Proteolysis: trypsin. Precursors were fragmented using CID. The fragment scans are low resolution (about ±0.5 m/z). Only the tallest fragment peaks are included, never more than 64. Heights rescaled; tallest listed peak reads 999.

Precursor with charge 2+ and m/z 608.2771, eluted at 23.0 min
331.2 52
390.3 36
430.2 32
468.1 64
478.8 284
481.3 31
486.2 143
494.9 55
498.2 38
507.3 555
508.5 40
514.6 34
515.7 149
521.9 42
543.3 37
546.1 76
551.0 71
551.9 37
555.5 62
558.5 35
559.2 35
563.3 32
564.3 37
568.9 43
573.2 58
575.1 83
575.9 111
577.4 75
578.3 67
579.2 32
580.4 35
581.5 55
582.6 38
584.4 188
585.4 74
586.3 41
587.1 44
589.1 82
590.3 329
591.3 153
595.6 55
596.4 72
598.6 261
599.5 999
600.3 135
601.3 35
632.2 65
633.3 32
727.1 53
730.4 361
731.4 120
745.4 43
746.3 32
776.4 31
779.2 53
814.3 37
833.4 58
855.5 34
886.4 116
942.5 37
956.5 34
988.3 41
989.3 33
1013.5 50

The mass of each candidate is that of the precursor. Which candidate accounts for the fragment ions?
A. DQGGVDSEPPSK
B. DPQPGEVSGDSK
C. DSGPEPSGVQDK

Candidate C: DSGPEPSGVQDK.

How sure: 0.99
Interpreted peaks:
  390.3 y3
  546.1 y5
  730.4 y7
  956.5 y9
  478.8 y9 2+
  1013.5 y10
  507.3 y10 2+
  486.2 b5
  468.1 b5-H2O
  599.5 precursor-H2O 2+
  731.4 y7 isotope